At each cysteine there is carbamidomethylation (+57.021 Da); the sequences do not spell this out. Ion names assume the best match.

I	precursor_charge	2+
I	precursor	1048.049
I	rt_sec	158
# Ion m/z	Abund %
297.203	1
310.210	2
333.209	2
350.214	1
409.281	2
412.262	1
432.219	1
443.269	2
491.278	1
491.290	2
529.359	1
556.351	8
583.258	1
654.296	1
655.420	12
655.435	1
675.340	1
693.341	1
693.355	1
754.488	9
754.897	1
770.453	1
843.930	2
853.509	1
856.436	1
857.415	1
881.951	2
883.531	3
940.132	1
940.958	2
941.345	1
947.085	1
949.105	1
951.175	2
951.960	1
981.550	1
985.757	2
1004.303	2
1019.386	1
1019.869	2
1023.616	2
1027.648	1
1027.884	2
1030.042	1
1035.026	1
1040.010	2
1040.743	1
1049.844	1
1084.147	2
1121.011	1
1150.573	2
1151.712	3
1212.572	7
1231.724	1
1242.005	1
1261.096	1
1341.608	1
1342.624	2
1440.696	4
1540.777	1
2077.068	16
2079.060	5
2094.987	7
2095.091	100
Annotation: 310.210 (b3), 333.209 (y3), 409.281 (b4), 443.269 (internal-PVVF), 491.278 (y5), 556.351 (b5), 655.420 (b6), 675.340 (y7-H2O), 693.355 (y7), 754.488 (b7), 856.436 (y8), 883.531 (b8), 1212.572 (y11), 1341.608 (y12), 1440.696 (y13), 2095.091 (prec)
Matches:
- LPVVFVVENNQYAMGTSVK - 99%
PTMs: none | Elemental formula: C95H151N23O28S | Bond coverage: 10 of 18 | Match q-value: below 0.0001 | Precursor neutral mass: 2094.083 Da | Order not shown by the fragments: L1-V3, N9-Q11, A13-M14, G15-T16, S17-K19

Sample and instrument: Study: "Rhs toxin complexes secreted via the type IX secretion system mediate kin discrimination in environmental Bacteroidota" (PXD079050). Sample organism: Chryseobacterium nematophagum. Enzyme: trypsin. What were the spectra measured on? timsTOF HT.